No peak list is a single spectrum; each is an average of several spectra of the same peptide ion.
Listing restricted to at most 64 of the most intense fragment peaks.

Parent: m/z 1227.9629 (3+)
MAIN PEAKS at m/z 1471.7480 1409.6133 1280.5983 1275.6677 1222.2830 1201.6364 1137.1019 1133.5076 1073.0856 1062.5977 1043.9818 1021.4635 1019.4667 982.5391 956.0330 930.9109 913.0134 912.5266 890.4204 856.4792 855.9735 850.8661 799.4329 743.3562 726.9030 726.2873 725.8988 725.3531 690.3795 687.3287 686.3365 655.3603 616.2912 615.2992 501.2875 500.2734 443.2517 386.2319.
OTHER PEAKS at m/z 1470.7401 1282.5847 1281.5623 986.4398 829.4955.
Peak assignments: 386.2319: y4; 443.2517: y5 +G; 500.2734: y6 +G; 615.2992: y7 +D; 686.3365: y8 +A; 743.3562: y9 +G; 890.4204: y10 +F; 1019.4667: y11 +E; 1133.5076: y12 +N; 1409.6133: y14 +EF; 850.8661: y16++ +YQ; 986.4398: y19++ +LSA; 1062.5977: b10; 690.3795: b13++ +FVA; 725.8988: b14++ +A; 799.4329: b15++ +F; 855.9735: b16++ +L; 912.5266: b17++ +L; 956.0330: b18++ +S; 1073.0856: b20++ +AY; 1137.1019: b21++ +Q; 1201.6364: b22++ +E; 725.3531: y9-H2O; 982.5391: b19-H2O++; 1222.2830: prec-NH3+++; 856.4792: b16++ iso1; 913.0134: b17++ iso1
Putative IDs:
- GFVSFVGRVLFVAAFLLSAYQEFNEFGADGGPAAK, 99%
Mods: none | Molecular formula: C175H253N41O47 | Monoisotopic mass: 3680.8668 Da | Intensity explained: 76% | Residues whose order the peaks leave open: G1-L10, F11-A13, P32-K35

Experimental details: The specimen is from Zea mays. Peptide fragmentation: CID.